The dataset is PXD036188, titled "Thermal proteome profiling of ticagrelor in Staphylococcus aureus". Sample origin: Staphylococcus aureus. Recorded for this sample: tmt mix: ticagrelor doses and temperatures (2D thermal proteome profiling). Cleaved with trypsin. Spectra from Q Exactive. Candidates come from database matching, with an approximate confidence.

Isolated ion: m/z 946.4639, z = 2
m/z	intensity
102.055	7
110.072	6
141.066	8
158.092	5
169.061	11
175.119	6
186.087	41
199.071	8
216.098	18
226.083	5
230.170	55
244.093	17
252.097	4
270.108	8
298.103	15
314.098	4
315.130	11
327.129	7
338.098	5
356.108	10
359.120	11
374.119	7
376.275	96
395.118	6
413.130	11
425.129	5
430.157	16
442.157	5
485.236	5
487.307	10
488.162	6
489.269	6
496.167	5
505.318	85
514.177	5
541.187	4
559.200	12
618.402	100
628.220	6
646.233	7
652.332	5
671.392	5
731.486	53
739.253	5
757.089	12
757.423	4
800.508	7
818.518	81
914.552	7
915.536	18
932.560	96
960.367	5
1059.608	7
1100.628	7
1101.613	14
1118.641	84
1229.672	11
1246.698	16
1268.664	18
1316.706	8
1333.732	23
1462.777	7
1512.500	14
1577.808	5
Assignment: ANEDESQWNSLLEK(tmt)
Conf.: 0.99
Chemical formula: C78[13C]4H127N20[15N]O30; Error: -1.6 ppm; Intensity explained: 86%; Cleavages seen: 12 of 13; Species: Staphylococcus aureus
Matched peaks:
102.055	7	E immonium
110.072	6	?
141.066	8	?
158.092	5	a2
169.061	11	b2-NH3
175.119	6	?
186.087	41	b2
199.071	8	?
216.098	18	SQ internal
226.083	5	NE-H2O internal
230.170	55	cleaved tag
244.093	17	NE internal
252.097	4	?
270.108	8	?
298.103	15	b3-NH3
314.098	4	?
315.130	11	b3
327.129	7	?
338.098	5	?
356.108	10	EDE-H2O internal
359.120	11	NED internal
374.119	7	EDE internal
376.275	96	y1
395.118	6	?
413.130	11	b4-NH3
425.129	5	?
430.157	16	b4
442.157	5	?
485.236	5	?
487.307	10	y2-H2O
488.162	6	NEDE internal
489.269	6	?
496.167	5	?
505.318	85	y2
514.177	5	?
541.187	4	b5-H2O
559.200	12	b5
618.402	100	y3
628.220	6	b6-H2O
646.233	7	b6
652.332	5	?
671.392	5	?
731.486	53	y4
739.253	5	?
757.089	12	?
757.423	4	?
800.508	7	y5-H2O
818.518	81	y5
914.552	7	y6-H2O
915.536	18	y6-NH3
932.560	96	y6
960.367	5	b8
1059.608	7	?
1100.628	7	y7-H2O
1101.613	14	y7-NH3
1118.641	84	y7
1229.672	11	y8-NH3
1246.698	16	y8
1268.664	18	?
1316.706	8	y9-NH3
1333.732	23	y9
1462.777	7	y10
1512.500	14	?
1577.808	5	y11